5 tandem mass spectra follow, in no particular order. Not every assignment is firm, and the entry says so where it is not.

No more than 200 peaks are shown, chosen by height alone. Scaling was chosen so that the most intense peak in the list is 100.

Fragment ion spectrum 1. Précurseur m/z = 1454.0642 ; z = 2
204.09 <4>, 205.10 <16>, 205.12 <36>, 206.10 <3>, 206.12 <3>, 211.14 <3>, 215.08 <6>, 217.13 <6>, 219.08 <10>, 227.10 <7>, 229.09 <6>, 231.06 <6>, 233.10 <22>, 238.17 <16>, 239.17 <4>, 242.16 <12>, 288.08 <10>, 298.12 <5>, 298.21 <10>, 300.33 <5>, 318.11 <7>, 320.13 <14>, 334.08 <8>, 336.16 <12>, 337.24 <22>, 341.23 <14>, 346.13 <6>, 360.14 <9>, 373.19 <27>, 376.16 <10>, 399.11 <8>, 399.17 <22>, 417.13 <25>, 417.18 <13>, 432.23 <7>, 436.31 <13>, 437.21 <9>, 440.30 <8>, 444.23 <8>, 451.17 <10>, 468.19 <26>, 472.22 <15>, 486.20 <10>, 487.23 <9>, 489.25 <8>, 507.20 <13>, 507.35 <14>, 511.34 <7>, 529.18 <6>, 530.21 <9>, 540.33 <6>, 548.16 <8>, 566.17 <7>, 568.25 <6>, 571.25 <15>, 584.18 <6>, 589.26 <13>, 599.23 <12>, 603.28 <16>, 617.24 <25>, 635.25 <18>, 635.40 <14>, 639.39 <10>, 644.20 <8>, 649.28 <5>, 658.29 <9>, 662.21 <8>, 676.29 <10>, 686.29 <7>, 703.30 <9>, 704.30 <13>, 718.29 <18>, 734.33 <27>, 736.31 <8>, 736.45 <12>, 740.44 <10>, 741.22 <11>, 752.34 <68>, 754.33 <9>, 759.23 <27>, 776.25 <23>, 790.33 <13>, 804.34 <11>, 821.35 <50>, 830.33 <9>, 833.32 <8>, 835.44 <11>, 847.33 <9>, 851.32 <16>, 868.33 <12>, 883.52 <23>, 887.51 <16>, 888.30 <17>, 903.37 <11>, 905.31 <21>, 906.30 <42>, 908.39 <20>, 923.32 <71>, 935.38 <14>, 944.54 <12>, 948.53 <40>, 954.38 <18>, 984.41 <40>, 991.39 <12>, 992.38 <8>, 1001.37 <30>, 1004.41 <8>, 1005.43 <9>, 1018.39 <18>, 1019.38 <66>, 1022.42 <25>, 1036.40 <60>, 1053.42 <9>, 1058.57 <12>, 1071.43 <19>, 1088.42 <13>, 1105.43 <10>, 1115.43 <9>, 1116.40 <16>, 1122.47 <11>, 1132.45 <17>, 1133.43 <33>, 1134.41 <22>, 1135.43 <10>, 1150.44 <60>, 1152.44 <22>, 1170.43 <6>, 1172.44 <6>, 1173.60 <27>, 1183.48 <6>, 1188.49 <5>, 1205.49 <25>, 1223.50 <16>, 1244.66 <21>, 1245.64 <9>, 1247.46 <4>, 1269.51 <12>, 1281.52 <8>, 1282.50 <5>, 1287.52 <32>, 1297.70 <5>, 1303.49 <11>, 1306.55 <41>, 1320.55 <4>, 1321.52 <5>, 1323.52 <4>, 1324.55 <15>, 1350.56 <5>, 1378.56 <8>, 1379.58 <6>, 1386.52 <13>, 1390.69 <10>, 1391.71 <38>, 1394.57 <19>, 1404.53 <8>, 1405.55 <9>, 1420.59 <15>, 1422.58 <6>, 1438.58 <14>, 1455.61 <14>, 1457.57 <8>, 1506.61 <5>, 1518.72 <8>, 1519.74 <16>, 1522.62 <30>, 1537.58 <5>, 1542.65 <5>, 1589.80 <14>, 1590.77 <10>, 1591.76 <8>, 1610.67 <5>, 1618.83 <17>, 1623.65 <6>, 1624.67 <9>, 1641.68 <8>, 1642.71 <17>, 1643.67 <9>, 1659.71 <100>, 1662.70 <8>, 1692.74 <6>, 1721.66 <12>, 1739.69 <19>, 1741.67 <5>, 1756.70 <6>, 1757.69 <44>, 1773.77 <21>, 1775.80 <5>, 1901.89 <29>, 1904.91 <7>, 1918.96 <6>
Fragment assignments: y2 205.12 | y3 336.16 | y4 437.21 | y5 568.25 | y7 752.34 | y15 1757.69 | b2 231.06 | b3 288.08 | b4 417.13 | b5 548.16 | b7 662.21 | b8 776.25 | b9 923.32 | b10 1036.40 | b11 1150.44 | b13 1394.57 | b14 1522.62 | y7-H2O 734.33 | y8-H3PO4 821.35 | y9-H3PO4 984.41 | y10-H3PO4 1071.43 | y12-H3PO4 1287.52 | y15-H3PO4 1659.71 | y15-H2O 1739.69 | y16-H3PO4 1773.77 | b4-H2O 399.11 | b7-H2O 644.20 | b8-NH3 759.23 | b9-H2O 905.31 | b9-NH3 906.30 | b10-H2O 1018.39 | b10-NH3 1019.38 | b11-H2O 1132.45 | b11-NH3 1133.43 | b16-NH3 1721.66 | internal-MT-CO 205.10 | internal-MT-H2O 215.08 | internal-SM 219.08 | internal-GGN 229.09 | internal-MT 233.10 | internal-GEM 318.11 | internal-SMT 320.13 | internal-MGGN 360.14 | internal-PFQ 373.19 | internal-GGNF 376.16 | internal-PSMT 417.18 | internal-SMTM 451.17 | internal-NPFQ 487.23 | internal-NFLN 489.25 | internal-PFQSE 589.26 | internal-PSMTMS 635.25 | internal-PFQSES 676.29 | internal-MT-CO iso1 206.10 | y2 iso1 206.12
Sequence: DDGEMGGNFLNPFQSESYS[+79.9663]PSMTMSV (0.98)

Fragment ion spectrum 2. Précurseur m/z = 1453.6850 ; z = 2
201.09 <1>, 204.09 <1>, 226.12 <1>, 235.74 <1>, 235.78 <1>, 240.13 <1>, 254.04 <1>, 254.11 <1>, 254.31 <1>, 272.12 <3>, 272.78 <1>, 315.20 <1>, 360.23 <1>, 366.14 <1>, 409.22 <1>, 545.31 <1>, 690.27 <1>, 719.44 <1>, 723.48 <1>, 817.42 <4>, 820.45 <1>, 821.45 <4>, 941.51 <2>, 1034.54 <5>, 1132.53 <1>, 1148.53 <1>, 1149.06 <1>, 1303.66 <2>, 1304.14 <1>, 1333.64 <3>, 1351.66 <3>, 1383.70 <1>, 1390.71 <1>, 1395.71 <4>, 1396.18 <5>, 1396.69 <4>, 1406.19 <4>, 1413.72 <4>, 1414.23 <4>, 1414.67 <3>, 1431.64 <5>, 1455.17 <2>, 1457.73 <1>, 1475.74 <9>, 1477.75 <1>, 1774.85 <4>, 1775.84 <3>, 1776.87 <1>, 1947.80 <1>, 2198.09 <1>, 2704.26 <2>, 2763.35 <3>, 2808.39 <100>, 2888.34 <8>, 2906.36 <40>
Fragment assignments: y4 545.31 | y8 941.51 | y14 1475.74 | y17 1774.85 | y21++ 1148.53 | y24++ 1304.14 | y25 2704.26 | b10 1132.53 | b13 1431.64 | y14-H2O 1457.73 | y21-H3PO4 2198.09 | y25-H3PO4++ 1303.66 | b10-H3PO4 1034.54 | p 2906.36
Sequence: MAPTPIPTRS[+79.9663]PSDSSTASTPVAEQIER (0.50); else MAPTPIPT[+79.9663]RSPSDSSTASTPVAEQIER (0.05); else something unlisted (0.45)

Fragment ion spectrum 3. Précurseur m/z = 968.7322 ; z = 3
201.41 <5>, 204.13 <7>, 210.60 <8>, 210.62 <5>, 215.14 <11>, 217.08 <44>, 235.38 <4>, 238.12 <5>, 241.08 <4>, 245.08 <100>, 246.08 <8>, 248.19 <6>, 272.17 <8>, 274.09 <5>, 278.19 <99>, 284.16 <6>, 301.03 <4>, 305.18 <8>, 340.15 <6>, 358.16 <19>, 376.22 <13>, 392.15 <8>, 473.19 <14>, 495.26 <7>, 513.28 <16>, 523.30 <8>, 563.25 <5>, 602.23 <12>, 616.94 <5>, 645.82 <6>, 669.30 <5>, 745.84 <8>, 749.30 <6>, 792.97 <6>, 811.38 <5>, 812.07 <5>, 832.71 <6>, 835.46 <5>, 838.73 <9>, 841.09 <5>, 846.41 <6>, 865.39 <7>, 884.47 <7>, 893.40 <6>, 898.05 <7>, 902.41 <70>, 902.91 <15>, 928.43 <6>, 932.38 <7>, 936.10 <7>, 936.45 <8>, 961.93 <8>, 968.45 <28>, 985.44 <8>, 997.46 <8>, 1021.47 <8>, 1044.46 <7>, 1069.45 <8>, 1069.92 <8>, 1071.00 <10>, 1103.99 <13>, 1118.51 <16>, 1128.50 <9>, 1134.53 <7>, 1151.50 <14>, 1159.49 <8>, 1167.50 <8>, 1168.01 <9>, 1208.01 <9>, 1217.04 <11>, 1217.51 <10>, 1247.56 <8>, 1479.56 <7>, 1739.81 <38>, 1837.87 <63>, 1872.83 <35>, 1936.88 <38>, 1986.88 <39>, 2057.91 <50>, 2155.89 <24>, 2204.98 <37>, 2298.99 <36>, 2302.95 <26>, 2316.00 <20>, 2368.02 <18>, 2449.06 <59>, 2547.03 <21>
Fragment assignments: y2 204.13 | y3 305.18 | y4 376.22 | y5 513.28 | y10 1118.51 | y11 1247.56 | y13++ 745.84 | y16++ 902.41 | y19 2155.89 | y20 2302.95 | y22 2547.03 | b2 245.08 | b3 358.16 | b4 473.19 | b5 602.23 | b6 749.30 | y5-H2O 495.26 | y16-CH4SO 1739.81 | y16-H2O++ 893.40 | y17-H3PO4 1872.83 | y18-H3PO4 1986.88 | y19-H3PO4 2057.91 | y19-H2O++ 1069.45 | y19-NH3++ 1069.92 | y20-H3PO4 2204.98 | y21-H3PO4++ 1167.50 | y21-NH3++ 1208.01 | y22-H3PO4 2449.06 | b3-H2O 340.15 | a2 217.08 | internal-DEF 392.15 | b2 iso1 246.08 | y16++ iso1 902.91
Sequence: DEIDEFANS[+79.9663]PSEDKEESM[+15.9949]EIHATGK (0.95)

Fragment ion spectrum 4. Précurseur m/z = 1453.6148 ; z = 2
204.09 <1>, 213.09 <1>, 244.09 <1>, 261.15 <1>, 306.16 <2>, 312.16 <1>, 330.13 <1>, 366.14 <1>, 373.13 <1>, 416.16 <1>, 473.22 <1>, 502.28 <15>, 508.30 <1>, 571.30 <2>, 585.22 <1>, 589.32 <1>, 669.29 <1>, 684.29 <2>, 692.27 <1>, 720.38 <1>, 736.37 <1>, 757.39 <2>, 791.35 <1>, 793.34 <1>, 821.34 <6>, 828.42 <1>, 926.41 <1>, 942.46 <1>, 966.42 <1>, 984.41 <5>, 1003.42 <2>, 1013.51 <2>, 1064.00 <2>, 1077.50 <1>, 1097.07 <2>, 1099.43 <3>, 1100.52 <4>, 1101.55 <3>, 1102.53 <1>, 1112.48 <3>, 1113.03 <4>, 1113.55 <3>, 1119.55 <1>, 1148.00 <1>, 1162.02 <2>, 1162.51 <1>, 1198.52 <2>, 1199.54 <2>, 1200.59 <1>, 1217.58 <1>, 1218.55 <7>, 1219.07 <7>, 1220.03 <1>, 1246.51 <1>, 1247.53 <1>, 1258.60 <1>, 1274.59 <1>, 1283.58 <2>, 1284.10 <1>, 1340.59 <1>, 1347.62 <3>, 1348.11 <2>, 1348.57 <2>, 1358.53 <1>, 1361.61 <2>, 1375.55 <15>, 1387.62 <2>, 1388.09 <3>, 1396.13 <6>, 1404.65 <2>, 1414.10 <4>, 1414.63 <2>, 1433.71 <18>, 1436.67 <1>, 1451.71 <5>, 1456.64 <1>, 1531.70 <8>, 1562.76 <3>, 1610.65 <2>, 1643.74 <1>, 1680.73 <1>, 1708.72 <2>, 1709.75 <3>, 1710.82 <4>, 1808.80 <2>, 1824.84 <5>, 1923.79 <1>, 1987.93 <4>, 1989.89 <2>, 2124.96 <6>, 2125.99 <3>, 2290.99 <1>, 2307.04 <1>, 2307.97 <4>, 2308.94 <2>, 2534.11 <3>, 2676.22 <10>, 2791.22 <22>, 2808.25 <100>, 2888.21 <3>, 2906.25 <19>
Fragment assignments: y2 306.16 | y4 502.28 | y5 669.29 | y7 926.41 | y10 1198.52 | y13 1531.70 | y21 2534.11 | y23 2791.22 | b2 244.09 | b3 373.13 | b5 585.22 | b6 684.29 | b7 821.34 | b8 984.41 | b9 1099.43 | b10 1246.51 | b11 1375.55 | b14 1708.72 | y5-H3PO4 571.30 | y6-H3PO4 757.39 | y7-H3PO4 828.42 | y8-H3PO4 942.46 | y9-H3PO4 1013.51 | y10-H3PO4 1100.52 | y13-H3PO4 1433.71 | y14-H3PO4 1562.76 | y16-H3PO4 1824.84 | y17-H3PO4 1987.93 | y18-H3PO4 2124.96 | y21-H3PO4++ 1218.55 | b11-NH3 1358.53 | a7 793.34 | a14 1680.73 | p 2906.25 | internal-PDV 312.16 | internal-HYD 416.16
Sequence: DQEPDVHYDFEPHVSANAWS[+79.9663]PVMR (0.99)

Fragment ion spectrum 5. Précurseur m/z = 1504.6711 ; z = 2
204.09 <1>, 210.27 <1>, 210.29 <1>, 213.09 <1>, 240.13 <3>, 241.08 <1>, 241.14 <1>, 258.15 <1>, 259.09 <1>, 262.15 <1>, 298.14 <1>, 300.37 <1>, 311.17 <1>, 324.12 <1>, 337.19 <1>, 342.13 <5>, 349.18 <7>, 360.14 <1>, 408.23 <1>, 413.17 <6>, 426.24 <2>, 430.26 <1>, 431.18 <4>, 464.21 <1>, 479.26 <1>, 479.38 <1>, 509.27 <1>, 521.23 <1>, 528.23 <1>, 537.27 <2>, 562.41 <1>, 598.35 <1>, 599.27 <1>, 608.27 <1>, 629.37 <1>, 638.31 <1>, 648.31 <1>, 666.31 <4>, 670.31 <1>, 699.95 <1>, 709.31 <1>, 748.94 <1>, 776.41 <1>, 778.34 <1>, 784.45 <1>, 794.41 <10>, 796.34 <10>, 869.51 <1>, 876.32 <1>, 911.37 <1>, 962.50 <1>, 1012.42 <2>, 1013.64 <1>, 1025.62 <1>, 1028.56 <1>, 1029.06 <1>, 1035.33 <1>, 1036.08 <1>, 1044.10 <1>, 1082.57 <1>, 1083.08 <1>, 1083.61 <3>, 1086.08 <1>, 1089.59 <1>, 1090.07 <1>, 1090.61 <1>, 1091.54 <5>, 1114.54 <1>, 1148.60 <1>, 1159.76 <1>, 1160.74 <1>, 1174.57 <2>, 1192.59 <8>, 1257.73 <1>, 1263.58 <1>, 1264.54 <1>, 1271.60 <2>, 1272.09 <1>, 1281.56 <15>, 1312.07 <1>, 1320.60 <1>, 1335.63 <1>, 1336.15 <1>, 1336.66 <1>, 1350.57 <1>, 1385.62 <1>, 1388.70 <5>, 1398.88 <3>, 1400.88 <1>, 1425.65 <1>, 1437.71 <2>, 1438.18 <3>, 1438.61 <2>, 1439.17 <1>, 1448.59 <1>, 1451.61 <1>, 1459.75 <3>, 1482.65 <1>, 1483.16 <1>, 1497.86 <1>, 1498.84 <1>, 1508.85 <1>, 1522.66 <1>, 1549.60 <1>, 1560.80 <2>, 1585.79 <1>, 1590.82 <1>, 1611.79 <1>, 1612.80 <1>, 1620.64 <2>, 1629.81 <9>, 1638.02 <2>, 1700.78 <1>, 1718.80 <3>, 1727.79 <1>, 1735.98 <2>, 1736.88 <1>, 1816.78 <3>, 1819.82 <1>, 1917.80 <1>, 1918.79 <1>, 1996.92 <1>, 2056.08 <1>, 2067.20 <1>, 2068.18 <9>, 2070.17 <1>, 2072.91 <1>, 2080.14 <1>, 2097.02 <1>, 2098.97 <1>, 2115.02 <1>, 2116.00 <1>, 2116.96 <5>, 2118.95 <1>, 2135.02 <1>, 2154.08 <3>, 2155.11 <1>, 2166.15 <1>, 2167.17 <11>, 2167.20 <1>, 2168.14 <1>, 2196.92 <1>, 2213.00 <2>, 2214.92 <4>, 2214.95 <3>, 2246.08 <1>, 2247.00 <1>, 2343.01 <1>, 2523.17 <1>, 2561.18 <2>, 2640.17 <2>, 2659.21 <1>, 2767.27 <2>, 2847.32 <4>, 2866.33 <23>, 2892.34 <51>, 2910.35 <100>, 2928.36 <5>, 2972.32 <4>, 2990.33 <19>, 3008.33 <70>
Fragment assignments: y2 262.15 | y3 349.18 | y4 464.21 | y5 521.23 | y6 608.27 | y7 709.31 | y8 796.34 | y9 911.37 | y10 1012.42 | y13 1281.56 | y15 1549.60 | y16 1620.64 | y18 1816.78 | y19 1917.80 | y22 2214.95 | y26 2640.17 | b2 241.08 | b5 537.27 | b6 666.31 | b7 794.41 | b9 962.50 | b10 1091.54 | b11 1192.59 | b13 1388.70 | b14 1459.75 | b15 1560.80 | b16 1727.79 | b19 1996.92 | b21 2213.00 | y8-H2O 778.34 | y13-NH3 1264.54 | y14-H3PO4 1350.57 | y16-H3PO4 1522.66 | y19-H3PO4 1819.82 | y22-H3PO4 2116.96 | y22-H2O 2196.92 | y26-H3PO4++ 1271.60 | y26-NH3++ 1312.07 | b6-H2O 648.31 | b11-H2O 1174.57 | b16-H3PO4 1629.81 | b21-H3PO4 2115.02 | a2 213.09 | a5 509.27 | a6 638.31 | p 3008.33 | internal-PAE 298.14 | internal-EKPA 426.24
Sequence: [-17.0265]-QEKPAEKPAETPVATS[+79.9663]PTATDSTSGDSSR (0.98)

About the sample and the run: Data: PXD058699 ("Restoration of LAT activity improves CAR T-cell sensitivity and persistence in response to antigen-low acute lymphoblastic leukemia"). Sample species: Homo sapiens. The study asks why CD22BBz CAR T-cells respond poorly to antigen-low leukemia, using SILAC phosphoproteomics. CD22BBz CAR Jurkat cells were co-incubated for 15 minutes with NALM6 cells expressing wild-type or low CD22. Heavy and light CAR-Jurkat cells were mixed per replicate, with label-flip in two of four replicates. The digesting enzyme was trypsin. Instrument = Q Exactive HF-X. Where isotope peaks gave a fragment's charge, it was converted to its singly charged m/z.